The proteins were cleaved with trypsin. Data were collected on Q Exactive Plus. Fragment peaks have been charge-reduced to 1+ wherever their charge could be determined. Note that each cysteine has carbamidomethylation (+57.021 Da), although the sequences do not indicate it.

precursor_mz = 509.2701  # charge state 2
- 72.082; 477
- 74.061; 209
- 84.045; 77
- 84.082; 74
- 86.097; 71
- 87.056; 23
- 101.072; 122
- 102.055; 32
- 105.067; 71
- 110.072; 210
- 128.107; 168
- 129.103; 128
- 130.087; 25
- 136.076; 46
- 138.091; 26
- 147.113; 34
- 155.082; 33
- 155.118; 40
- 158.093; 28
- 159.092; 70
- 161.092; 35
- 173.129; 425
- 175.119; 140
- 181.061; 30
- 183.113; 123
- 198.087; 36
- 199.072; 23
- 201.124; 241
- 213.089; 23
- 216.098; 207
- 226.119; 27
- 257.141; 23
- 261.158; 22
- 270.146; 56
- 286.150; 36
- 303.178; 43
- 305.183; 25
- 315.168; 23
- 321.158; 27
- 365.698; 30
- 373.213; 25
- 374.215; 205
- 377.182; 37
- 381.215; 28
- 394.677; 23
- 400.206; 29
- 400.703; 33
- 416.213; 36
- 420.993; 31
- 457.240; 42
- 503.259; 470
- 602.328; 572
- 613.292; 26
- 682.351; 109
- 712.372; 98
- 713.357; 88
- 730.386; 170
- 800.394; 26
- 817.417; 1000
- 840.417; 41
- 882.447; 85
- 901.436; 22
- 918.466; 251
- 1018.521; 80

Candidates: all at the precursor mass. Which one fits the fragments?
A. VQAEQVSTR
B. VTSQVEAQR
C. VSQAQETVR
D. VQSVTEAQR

B, VTSQVEAQR. How many b and y ions does each candidate match? 2 for A, 11 for B, 4 for C and 6 for D.

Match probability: 0.99
Annotation: imm V at 72.082, imm T at 74.061, imm E-H2O at 84.045, imm Q at 101.072, imm E at 102.055, y1-NH3 at 158.093, a2 at 173.129, y1 at 175.119, b2-H2O at 183.113, internal SQ-H2O at 198.087, b2 at 201.124, internal SQ at 216.098, b3-H2O at 270.146, y2-NH3 at 286.150, y2 at 303.178, internal SQV at 315.168, y6 2+ at 365.698, y3 at 374.215, y7-H2O 2+ at 400.206, y7-NH3 2+ at 400.703, b4 at 416.213, y4 at 503.259, y5 at 602.328, y6-H2O at 712.372, y6-NH3 at 713.357, y6 at 730.386, y7-NH3 at 800.394, y7 at 817.417, y8-NH3 at 901.436, y8 at 918.466